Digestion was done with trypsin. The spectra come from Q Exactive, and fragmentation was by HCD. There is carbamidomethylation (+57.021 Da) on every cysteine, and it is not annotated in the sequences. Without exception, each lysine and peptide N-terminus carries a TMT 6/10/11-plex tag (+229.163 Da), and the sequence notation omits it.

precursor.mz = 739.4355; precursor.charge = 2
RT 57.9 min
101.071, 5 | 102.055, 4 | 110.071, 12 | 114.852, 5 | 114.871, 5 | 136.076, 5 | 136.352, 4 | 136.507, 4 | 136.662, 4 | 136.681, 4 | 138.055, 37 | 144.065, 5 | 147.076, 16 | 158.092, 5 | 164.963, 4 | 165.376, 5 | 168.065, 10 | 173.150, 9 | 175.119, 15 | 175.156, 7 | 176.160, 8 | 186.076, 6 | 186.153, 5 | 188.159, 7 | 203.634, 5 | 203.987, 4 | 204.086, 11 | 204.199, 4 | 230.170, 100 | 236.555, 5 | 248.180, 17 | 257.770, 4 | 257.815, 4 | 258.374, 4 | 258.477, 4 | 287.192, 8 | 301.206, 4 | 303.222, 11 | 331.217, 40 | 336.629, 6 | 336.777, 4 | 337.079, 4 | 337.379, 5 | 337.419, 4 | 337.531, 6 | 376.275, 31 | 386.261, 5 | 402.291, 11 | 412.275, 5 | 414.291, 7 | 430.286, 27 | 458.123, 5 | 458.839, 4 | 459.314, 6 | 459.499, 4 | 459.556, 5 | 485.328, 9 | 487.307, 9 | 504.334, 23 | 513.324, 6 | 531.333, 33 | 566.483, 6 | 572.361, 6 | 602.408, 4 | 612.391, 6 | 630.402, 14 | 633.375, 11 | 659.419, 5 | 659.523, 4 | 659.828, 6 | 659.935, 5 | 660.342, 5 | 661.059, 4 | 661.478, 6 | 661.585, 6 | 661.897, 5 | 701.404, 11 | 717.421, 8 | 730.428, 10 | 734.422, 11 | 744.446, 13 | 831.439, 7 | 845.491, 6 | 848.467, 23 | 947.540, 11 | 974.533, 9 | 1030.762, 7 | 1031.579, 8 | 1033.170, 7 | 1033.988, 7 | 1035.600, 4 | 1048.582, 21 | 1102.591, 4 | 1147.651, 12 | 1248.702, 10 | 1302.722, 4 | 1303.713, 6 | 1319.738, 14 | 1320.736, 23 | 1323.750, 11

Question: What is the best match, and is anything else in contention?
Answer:
1. TVTVNTEQK: secure

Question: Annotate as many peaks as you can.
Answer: 376.275 y1, 504.334 y2, 633.375 y3, 734.422 y4, 848.467 y5, 947.540 y6, 1048.582 y7, 1147.651 y8, 331.217 b1, 430.286 b2, 531.333 b3, 630.402 b4, 744.446 b5, 845.491 b6, 974.533 b7, 1102.591 b8, 487.307 y2-17, 831.439 y5-17, 412.275 b2-18, 513.324 b3-18, 612.391 b4-18, 303.222 a1, 402.291 a2, 602.408 a4, 730.428 p-18^2+, 101.071 immonium Q, 102.055 immonium E, 230.170 tag ion

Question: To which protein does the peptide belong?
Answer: Myosin light chain kinase, smooth muscle (Mylk, Q6PDN3), residues 1473 to 1481.

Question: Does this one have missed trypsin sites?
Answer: There are none.